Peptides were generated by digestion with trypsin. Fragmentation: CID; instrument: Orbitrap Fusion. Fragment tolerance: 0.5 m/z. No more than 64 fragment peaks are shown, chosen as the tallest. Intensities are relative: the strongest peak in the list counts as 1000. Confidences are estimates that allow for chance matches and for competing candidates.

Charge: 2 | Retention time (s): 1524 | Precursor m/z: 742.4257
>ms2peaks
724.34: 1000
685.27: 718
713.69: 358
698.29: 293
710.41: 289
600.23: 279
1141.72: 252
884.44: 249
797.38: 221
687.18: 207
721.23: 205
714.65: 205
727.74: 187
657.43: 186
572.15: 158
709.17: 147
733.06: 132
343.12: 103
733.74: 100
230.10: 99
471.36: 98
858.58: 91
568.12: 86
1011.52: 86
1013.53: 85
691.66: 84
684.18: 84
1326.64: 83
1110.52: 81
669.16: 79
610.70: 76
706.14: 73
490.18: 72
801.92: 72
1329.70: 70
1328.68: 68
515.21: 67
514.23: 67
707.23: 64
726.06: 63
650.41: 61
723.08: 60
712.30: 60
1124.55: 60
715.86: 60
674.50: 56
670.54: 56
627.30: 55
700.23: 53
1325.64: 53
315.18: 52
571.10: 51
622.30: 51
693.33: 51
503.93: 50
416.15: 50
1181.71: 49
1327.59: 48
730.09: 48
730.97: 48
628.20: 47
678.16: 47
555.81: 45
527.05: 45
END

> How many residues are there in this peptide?
It has 12 residues.

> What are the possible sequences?
(tmt)-IQESPGK(ac)VAAGR
Match confidence: firm, 99%

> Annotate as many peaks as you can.
600.23 is b3, 1141.72 is y11, 884.44 is y9, 797.38 is y8, 687.18 is b4, 572.15 is a3, 343.12 is b1, 471.36 is b2, 1011.52 is b7, 1013.53 is y10, 1110.52 is b8, 1124.55 is y11-NH3, 700.23 is y7, 315.18 is a1, 1181.71 is b9

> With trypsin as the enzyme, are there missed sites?
No missed cleavages.